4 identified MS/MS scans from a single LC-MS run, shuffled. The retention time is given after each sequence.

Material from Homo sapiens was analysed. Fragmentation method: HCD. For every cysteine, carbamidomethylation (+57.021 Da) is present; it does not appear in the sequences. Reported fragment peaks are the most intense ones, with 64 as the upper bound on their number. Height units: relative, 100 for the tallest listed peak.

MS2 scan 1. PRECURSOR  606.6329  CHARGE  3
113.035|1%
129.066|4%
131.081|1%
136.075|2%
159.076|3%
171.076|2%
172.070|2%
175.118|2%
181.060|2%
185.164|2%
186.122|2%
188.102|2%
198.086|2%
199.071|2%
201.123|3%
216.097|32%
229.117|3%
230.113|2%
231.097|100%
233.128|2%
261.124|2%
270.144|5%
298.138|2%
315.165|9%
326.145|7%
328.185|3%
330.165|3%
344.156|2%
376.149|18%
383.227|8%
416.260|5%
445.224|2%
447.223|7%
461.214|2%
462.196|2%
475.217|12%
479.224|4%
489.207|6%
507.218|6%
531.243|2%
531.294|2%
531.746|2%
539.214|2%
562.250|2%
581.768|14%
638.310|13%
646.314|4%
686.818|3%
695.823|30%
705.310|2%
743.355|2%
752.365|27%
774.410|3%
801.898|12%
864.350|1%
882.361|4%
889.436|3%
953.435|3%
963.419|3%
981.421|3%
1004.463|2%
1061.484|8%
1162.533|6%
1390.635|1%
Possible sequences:
#1 TNVIDLTGDDKDDLQR - 99%
Fragment ions: 131.081 int TG-CO | 159.076 int TG | 175.118 y1+ | 188.102 a2+ | 198.086 b2-H2O+ | 199.071 b2-NH3+ | 201.123 int ID-CO | 216.097 b2+ | 229.117 int ID | 298.138 b3-NH3+ | 315.165 b3+ | 328.185 int VID | 330.165 int DLT | 416.260 y3+ | 445.224 y7++ | 531.243 y9++ | 531.746 y9++ 13C | 581.768 y10++ | 638.310 y11++ | 646.314 y5+ | 686.818 y12-H2O++ | 695.823 y12++ | 743.355 y13-H2O++ | 752.365 y13++ | 774.410 y6+ | 801.898 y14++ | 889.436 y7+ | 1004.463 y8+ | 1061.484 y9+ | 1162.533 y10+ | 1390.635 y12+
RT (min): 39.3

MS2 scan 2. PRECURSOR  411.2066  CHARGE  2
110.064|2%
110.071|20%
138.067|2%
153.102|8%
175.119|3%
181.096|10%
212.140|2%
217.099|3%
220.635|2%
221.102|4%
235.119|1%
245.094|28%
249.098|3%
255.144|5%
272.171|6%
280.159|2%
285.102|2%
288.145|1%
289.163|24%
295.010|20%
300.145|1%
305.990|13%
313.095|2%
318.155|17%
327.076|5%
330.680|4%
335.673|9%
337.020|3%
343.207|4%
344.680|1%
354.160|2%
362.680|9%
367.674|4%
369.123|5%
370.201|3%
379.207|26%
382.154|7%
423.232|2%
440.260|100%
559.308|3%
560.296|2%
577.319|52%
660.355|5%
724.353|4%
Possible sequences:
#1 PM(+15.99)HPAPR - 99%
Fragment ions: 110.071 imm. H | 175.119 y1+ | 181.096 b2-CH4SO+ | 217.099 a2+ | 220.635 y4++ | 235.119 int HP | 245.094 b2+ | 255.144 y2-NH3+ | 272.171 y2+ | 285.102 int M(+15.99)H | 289.163 y5++ | 318.155 b3-CH4SO+ | 330.680 y6-CH4SO++ | 343.207 y3+ | 354.160 a3+ | 362.680 y6++ | 379.207 p-CH4SO++ | 382.154 b3+ | 423.232 y4-NH3+ | 440.260 y4+ | 560.296 y5-NH3+ | 577.319 y5+ | 660.355 y6-CH4SO+ | 724.353 y6+
RT (min): 21.5

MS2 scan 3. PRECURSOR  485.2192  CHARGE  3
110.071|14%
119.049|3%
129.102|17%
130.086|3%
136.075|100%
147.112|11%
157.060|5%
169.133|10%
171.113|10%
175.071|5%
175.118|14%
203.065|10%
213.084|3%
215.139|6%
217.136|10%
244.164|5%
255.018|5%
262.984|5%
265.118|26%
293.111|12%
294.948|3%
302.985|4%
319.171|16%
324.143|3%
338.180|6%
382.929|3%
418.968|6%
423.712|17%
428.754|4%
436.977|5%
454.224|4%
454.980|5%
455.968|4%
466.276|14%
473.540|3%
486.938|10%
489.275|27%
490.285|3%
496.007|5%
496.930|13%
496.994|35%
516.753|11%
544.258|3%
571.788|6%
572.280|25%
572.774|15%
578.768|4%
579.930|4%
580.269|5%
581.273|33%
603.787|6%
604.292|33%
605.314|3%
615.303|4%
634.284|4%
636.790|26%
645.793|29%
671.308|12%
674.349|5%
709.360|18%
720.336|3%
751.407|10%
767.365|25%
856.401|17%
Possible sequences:
#1 YEEWHQDYRK - 99%
Fragment ions: 110.071 imm. H | 129.102 y1-H2O+ | 130.086 y1-NH3+ | 136.075 imm. Y | 147.112 y1+ | 265.118 a2+ | 293.111 b2+ | 324.143 int WH | 423.712 y6++ | 466.276 y3+ | 516.753 y7++ | 581.273 y8++ | 636.790 y9-H2O++ | 645.793 y9++ | 709.360 y5+
RT (min): 28.0

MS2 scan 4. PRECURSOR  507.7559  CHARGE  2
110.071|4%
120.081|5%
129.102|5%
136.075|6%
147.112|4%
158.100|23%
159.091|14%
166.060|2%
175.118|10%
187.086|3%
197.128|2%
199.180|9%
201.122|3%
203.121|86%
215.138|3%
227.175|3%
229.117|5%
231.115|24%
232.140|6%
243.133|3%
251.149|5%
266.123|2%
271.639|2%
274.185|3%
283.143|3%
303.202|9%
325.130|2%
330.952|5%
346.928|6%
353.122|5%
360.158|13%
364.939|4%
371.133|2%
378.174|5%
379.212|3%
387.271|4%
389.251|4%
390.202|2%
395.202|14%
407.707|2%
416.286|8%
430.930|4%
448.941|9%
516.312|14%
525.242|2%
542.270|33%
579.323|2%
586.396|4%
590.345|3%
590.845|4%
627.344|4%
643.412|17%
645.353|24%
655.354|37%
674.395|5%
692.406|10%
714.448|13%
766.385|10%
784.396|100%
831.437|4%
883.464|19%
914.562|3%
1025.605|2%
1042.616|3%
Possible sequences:
#1 MVELFYGR - 99%
Fragment ions: 120.081 imm. F | 136.075 imm. Y | 175.118 y1+ | 201.122 int VE-CO | 203.121 a2+ | 215.138 int EL-CO | 229.117 int VE | 231.115 b2+ | 232.140 y2+ | 243.133 int EL | 271.639 y4++ | 360.158 b3+ | 378.174 y3-NH3+ | 390.202 int ELF | 395.202 y3+ | 525.242 y4-NH3+ | 542.270 y4+ | 655.354 y5+ | 766.385 y6-H2O+ | 784.396 y6+ | 883.464 y7+
RT (min): 46.3